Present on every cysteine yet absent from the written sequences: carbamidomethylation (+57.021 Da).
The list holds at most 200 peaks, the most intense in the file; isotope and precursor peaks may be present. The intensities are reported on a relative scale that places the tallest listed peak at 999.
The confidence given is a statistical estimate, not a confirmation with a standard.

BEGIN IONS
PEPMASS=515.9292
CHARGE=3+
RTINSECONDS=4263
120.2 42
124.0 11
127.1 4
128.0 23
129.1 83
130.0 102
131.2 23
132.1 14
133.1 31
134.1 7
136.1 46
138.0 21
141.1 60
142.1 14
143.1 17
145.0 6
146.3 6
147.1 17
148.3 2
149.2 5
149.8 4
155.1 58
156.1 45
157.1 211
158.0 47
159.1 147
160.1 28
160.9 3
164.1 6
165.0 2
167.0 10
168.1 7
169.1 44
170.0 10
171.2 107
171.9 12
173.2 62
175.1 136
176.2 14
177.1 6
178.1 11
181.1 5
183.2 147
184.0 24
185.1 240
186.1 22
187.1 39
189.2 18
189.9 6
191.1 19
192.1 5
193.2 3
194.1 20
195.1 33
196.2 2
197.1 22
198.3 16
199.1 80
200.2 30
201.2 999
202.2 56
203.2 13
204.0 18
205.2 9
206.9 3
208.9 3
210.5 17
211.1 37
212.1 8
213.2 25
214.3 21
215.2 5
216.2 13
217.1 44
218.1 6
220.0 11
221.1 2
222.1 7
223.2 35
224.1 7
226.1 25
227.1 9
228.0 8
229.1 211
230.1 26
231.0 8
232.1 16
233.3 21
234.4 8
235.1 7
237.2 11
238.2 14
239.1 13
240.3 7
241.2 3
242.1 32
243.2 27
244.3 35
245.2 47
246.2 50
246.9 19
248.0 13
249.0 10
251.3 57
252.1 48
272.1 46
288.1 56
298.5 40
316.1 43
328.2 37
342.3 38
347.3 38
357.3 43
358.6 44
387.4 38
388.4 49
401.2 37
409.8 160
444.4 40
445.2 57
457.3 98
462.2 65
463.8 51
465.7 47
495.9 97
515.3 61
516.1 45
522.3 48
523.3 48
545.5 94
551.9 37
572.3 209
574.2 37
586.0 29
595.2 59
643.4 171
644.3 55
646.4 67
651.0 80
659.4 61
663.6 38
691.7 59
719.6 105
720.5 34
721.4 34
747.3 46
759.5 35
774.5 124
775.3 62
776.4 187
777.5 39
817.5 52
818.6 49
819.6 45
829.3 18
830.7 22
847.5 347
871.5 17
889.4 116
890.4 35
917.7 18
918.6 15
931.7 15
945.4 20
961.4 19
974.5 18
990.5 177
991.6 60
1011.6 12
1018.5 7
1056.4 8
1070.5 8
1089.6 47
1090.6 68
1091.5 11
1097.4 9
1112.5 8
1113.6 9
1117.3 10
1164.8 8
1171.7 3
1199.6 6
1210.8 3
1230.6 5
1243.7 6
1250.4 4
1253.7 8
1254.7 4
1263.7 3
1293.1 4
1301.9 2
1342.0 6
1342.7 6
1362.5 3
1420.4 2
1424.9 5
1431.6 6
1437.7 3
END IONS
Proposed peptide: DIEVVTDMWGRPK (very strong)
Modifications: none
Molecular formula: C68H108N18O21S
Error: +0.0 ppm
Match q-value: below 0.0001
Taxon: Mycolicibacterium smegmatis
Measured neutral mass: 1544.766 Da
Fragment ions:
m/z 129.1: y1-H2O
m/z 130.0: y1-NH3
m/z 159.1: Imm-W
m/z 201.2: a2
m/z 211.1: b2-H2O
m/z 244.3: y2
m/z 445.2: y7++
m/z 457.3: y4 or b4
m/z 495.9: y8++
m/z 545.5: y9++ or b9++
m/z 643.4: y5
m/z 644.3: y5 isotope
m/z 659.4: y11++
m/z 774.5: y6
m/z 775.3: y6 isotope
m/z 889.4: y7
m/z 890.4: y7 isotope
m/z 990.5: y8
m/z 991.6: y8 isotope

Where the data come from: Biological source: Mycolicibacterium smegmatis. The sample: material: whole cells; medium: Middlebrook 7H9; time: mid-exponential phase (OD600 0.8); genotype: wild type. Proteolytic enzyme: trypsin. The spectra were recorded on Orbitrap Fusion. Expect fragment mass errors of up to 0.5 m/z.